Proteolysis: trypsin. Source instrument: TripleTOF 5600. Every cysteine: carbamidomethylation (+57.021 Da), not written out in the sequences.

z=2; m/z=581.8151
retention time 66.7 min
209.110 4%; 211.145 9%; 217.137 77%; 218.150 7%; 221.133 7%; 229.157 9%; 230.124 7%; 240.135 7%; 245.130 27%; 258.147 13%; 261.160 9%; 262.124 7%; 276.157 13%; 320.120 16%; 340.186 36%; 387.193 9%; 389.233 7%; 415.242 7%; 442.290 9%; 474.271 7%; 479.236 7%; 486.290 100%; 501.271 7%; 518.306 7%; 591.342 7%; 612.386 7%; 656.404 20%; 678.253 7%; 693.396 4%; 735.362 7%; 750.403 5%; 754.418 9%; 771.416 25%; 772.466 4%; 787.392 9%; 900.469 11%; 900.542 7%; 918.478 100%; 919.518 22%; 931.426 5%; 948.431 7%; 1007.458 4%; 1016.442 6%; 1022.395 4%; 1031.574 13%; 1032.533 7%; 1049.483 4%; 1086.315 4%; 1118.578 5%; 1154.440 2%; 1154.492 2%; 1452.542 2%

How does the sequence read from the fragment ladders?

The precursor m/z of 581.8151 at charge 2+ translates to a neutral mass of 1161.616 Da.

Here is the y series, read from the C-terminus and starting from water plus a proton (19.018):
y2 276.157: +257.139 = a gap that fits E + K, or R + T (order open)
y3 389.233: +113.076 = L/I
y4 486.290: +97.057 = P
y6 656.404: +170.114 = a gap that fits A + V, or G + L/I (order open)
y7 771.416: +115.012 = D
y8 918.478: +147.062 = F
y9 1031.574: +113.096 = L/I
From the last y ion to the whole peptide (MH+): 131.05 = M

These singly charged ions give only part of the sequence: MLFD[170.114 Da]PL[257.139 Da]. Read L as L or I.

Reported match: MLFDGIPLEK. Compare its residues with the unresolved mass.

170.114: GI, 170.106 by calculation
257.139: EK, 257.138 by calculation
Its calculated mass is 1161.610 Da, and the precursor gives 1161.616.

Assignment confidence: 99%
Marked peaks: y8 (918.478), y4 (486.290), a2 (217.137), int. PLE (340.186), b2 (245.130), y7 (771.416), y6 (656.404), int. FDG (320.120), y2-H2O (258.147), y2 (276.157), y9 (1031.574), y8-H2O (900.469), int. LF (261.160), y3 (389.233)